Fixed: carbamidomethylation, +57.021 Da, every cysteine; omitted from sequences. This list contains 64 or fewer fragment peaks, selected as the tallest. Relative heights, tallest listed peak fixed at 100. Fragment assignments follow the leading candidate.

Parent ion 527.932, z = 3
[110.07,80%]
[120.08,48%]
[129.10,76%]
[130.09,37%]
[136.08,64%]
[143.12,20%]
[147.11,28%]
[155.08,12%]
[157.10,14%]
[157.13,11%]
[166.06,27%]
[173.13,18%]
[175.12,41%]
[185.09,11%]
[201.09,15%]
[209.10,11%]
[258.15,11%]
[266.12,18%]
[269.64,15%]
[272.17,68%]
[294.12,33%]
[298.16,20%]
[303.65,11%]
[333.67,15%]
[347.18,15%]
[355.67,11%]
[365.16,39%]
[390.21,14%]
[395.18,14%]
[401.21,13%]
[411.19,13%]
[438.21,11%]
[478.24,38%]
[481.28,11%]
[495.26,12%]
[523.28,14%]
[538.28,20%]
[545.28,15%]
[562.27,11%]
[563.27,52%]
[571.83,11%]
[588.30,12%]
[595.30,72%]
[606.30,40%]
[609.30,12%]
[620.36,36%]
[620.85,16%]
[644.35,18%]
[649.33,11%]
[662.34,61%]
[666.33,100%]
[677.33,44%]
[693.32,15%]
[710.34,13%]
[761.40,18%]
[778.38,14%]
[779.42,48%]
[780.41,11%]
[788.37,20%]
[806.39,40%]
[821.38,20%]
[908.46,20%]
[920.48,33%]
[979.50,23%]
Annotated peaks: 147.11 -> y1, 563.27 -> y5, 662.34 -> y6, 761.40 -> y7, 595.30 -> y10(2+), 185.09 -> b2, 693.32 -> b6, 821.38 -> b7, 411.19 -> b7(2+), 129.10 -> y1-H2O, 130.09 -> y1-NH3, 258.15 -> y2-H2O, 609.30 -> b11-H2O(2+), 157.10 -> a2, 110.07 -> imm H
Rank 1: SPAHWNQVVSEAEK [99%]
Modified residues: none | Theoretical neutral mass: 1580.7583 Da | Explained intensity: 30% | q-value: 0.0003 | Protein match: All trans-polyprenyl-diphosphate synthase PDSS2 (PDSS2, Q86YH6) | Observed mass: 1580.774 Da | Residues the ladder does not order: S1-P2, A3-H4, W5-N6, S10-E13

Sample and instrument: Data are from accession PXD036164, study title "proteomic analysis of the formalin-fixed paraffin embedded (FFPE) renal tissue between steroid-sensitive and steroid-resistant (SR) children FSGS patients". Sample origin: Homo sapiens. Conditions of this sample: material: kidney biopsy, formalin-fixed paraffin-embedded; clinical group: focal segmental glomerulosclerosis (children). Cleavage enzyme: trypsin. MS2 spectra: HCD, acquired on Q Exactive HF.